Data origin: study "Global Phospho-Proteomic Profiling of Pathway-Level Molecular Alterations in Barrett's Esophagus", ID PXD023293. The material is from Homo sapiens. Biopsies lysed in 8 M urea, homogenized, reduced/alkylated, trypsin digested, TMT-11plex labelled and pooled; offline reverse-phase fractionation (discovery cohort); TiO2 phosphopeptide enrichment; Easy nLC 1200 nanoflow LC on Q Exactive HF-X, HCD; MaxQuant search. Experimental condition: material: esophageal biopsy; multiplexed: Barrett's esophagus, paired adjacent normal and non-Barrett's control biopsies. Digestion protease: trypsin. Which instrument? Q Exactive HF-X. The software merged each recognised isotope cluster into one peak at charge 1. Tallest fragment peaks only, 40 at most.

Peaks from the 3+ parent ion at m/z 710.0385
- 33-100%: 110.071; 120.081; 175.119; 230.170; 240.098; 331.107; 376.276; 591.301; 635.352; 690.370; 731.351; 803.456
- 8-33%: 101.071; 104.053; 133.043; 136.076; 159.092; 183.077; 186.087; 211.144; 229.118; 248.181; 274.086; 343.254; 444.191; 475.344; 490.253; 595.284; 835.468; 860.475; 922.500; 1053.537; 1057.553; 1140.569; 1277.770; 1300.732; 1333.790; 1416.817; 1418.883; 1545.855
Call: [TMT6plex]-METVLGQSMSSLPLSYR 0.99
PTMs: a TMT 6/10/11-plex tag on the N-terminus | Formula: C89[13C]4H155N22[15N]O29S2 | Theoretical neutral mass: 2127.0907 Da | Backbone bonds with an ion: 11 of 16 | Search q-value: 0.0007 | Protein: Nesprin-2 (SYNE2, Q8WXH0) | Position in protein: 3378-3394 | Taxon: Homo sapiens | Precursor neutral mass: 2127.094 Da | Residues whose order the peaks leave open: M1-E2, S11-L12, P13-Y16
Assignments:
101.07 imm Q
104.05 imm M
136.08 imm Y
175.12 y1
230.17 cleaved tag
490.25 b2
591.30 b3
635.35 y5
690.37 b4
803.46 b5
835.47 y7
860.48 b6
922.50 y8
1053.54 y9
1057.55 b8-H2O
1140.57 y10